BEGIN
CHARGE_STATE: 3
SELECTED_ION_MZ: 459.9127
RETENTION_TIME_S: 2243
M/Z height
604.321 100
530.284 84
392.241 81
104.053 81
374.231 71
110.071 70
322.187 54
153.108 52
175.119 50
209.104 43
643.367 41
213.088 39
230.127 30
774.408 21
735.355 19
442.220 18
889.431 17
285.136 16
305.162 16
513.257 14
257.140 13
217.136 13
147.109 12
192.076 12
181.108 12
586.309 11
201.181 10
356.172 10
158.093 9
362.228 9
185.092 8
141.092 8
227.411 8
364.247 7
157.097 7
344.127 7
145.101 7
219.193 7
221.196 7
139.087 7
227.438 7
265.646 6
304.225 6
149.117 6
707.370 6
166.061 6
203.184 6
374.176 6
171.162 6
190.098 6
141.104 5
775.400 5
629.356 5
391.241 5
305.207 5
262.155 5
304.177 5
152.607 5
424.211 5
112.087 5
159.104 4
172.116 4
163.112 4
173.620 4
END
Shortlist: {"[iTRAQ8plex]-SPDMLAHFR": "very high, 99%"}
PTMs: an iTRAQ 8-plex tag on the N-terminus; Chemical formula: C54[13C]7H96N17[15N]O16S; Calculated monoisotopic mass: 1376.7178 Da; Matched intensity: 71%; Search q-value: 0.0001; Precursor neutral mass: 1376.716 Da; Order not fixed by the main ion series: none
Peak annotations: {"y1": 175.119, "y2": 322.187, "y3^2": 230.127, "y4": 530.284, "y4^2": 265.646, "y5": 643.367, "y6": 774.408, "y7": 889.431, "b1": 392.241, "b3": 604.321, "y1-17": 158.093, "y2-18": 304.177, "y2-17": 305.162, "y3-17": 442.220, "y4-17": 513.257, "b3-18": 586.309, "a1": 364.247, "int AH-28": 181.108, "int PD-28": 185.092, "int AH": 209.104, "int PD": 213.088, "int HF-28": 257.140, "int HF": 285.136, "int PDM": 344.127, "int AHF": 356.172, "imm M": 104.053, "imm H": 110.071, "imm R-17": 112.087}

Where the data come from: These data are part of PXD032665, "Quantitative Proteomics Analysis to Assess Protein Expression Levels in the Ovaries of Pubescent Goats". The sample material stems from Capra hircus. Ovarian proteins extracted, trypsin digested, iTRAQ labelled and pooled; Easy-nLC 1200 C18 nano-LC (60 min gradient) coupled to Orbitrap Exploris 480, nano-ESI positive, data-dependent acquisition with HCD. Sample conditions: strain: Anhui white goat; material: ovary; itraq mix: prepubertal and pubertal ovaries. Enzymatic digestion was performed using trypsin.